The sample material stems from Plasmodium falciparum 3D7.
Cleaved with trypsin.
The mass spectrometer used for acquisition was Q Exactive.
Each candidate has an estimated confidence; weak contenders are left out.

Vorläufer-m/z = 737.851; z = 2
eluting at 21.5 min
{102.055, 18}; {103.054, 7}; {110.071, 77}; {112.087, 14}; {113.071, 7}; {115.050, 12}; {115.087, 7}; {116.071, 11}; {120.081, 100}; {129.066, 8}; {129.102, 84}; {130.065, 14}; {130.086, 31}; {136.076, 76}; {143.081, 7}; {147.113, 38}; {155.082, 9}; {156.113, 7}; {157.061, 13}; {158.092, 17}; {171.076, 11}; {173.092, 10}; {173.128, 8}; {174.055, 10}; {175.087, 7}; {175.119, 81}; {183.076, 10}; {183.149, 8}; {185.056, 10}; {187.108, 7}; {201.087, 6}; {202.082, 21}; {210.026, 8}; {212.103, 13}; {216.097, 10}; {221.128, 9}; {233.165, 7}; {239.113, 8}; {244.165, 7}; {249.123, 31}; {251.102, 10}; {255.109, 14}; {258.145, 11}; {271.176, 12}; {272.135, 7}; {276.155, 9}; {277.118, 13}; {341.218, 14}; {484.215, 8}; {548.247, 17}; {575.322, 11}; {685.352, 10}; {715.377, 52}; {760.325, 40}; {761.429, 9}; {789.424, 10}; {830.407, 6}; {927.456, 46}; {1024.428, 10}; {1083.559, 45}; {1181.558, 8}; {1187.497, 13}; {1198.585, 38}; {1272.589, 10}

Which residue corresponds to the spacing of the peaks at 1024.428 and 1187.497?
Subtraction gives 163.069, which matches the residue mass of tyrosine (Y) (163.063).

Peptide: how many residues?
Number of residues: 11.

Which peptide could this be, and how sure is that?
- FEDRPDYTYLR | 99%

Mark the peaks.
102.055 (E immonium); 112.087 (R-NH3 immonium); 120.081 (F immonium); 136.076 (Y immonium); 158.092 (y1-NH3+); 175.119 (y1+); 249.123 (a2+); 271.176 (y2-NH3+); 272.135 (int(DR)); 277.118 (b2+); 484.215 (int(DRPD)); 548.247 (b4+); 715.377 (y5+); 760.325 (b6+); 830.407 (y6+); 927.456 (y7+); 1024.428 (b8+); 1083.559 (y8+); 1181.558 (y9-NH3+); 1187.497 (b9+); 1198.585 (y9+)

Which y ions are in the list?
y1, y5, y6, y7, y8 and y9.

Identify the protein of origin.
Casein kinase I (CK1, Q8IHZ9), residues 260 to 270.